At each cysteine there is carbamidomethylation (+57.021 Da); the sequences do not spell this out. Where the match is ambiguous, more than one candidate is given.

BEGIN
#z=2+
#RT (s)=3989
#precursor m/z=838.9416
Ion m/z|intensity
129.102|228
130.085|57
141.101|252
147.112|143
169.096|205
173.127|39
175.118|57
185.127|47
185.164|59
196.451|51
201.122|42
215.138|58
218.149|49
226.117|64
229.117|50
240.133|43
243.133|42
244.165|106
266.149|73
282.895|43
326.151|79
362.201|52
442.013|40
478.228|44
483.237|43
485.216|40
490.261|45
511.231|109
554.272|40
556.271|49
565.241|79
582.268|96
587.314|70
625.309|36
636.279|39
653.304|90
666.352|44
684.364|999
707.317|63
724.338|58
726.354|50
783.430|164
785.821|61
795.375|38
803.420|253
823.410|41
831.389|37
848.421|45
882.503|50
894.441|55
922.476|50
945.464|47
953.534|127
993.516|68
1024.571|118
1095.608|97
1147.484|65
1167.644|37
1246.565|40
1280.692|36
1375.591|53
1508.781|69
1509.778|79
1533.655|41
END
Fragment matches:
ion	m/z
y1-H2O	129.102
y1-NH3	130.085
a2	141.101
y1	147.112
b2	169.096
y2-NH3	201.122
y2	218.149
int PGA	226.117
b3	266.149
int PPM	326.151
y4	362.201
a5	483.237
int PMNAA	485.216
y6	490.261
b5	511.231
a6	554.272
b6-NH3	565.241
b6	582.268
y7	587.314
a7	625.309
b7-NH3	636.279
b7	653.304
y8-H2O	666.352
y8	684.364
b8-NH3	707.317
b8	724.338
y9	783.430
b9	795.375
y18 2+	803.420
y10	882.503
b10	894.441
y11	953.534
b11	993.516
y12	1024.571
y13	1095.608
y15	1280.692
y17	1508.781
y17 M+1	1509.778
Sequences that fit:
1) APPMNAAAAVVPPGASGAK, secure, 99%
Modified residues: none; Elemental formula: C73H121N21O22S; Calculated monoisotopic mass: 1675.8716 Da; Matched intensity: 77%; Backbone bonds with an ion: 16 of 18; Protein match: V-rel avian reticuloendotheliosis viral oncogene homolog A (rela, A0A671TMQ7); Position in protein: 342-360; Taxon: Sparus aurata; Order taken from the database: G14-A15, S16-G17

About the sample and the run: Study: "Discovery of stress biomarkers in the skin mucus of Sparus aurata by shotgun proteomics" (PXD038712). Material from Sparus aurata was analysed. Recorded for this sample: material: skin mucus; treatment: hypoxia. Digestion was done with trypsin. Run on Q Exactive.